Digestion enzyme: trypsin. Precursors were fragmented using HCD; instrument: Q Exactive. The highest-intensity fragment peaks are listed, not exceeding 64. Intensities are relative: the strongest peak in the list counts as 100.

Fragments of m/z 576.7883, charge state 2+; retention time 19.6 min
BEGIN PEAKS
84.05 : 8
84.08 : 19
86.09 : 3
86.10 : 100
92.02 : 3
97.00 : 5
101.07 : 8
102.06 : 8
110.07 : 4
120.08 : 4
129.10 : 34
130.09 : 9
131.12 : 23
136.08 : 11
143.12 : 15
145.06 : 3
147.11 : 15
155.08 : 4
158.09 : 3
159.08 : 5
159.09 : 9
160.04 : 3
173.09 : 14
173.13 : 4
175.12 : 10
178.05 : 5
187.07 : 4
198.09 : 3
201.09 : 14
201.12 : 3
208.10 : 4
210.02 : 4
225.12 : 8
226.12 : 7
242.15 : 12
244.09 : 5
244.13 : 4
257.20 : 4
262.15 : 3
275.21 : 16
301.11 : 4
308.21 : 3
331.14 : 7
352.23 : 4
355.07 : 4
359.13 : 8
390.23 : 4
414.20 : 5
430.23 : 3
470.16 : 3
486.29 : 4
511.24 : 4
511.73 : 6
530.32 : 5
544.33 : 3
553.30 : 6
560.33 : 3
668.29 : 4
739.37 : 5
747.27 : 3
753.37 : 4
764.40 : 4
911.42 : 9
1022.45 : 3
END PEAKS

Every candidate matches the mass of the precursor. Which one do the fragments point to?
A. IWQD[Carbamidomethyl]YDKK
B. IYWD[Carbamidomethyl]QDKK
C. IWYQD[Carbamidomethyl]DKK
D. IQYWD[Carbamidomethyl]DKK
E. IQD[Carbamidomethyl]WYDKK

The answer is E, IQD[Carbamidomethyl]WYDKK. Matches (b and y ions) = 4 for A, 3 for B, 3 for C, 5 for D and 8 for E.

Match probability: 0.90
Assignments: 147.11 y1 +K, 275.21 y2 +K, 390.23 y3 +D, 553.30 y4 +Y, 739.37 y5 +W, 911.42 y6 +D[Carbamidomethyl], 242.15 b2 +IQ, 414.20 b3 +D[Carbamidomethyl], 129.10 y1-H2O, 130.09 y1-NH3, 257.20 y2-H2O, 1022.45 y7-NH3, 511.24 y7-H2O^2, 511.73 y7-NH3^2, 225.12 b2-NH3, 244.13 int(DK), 301.11 int(QD[Carbamidomethyl]), 331.14 int(D[Carbamidomethyl]W-CO), 359.13 int(D[Carbamidomethyl]W), 84.05 imm. Q-NH3, 84.08 imm. K-NH3, 86.10 imm. L/I, 101.07 imm. Q, 136.08 imm. Y, 159.09 imm. W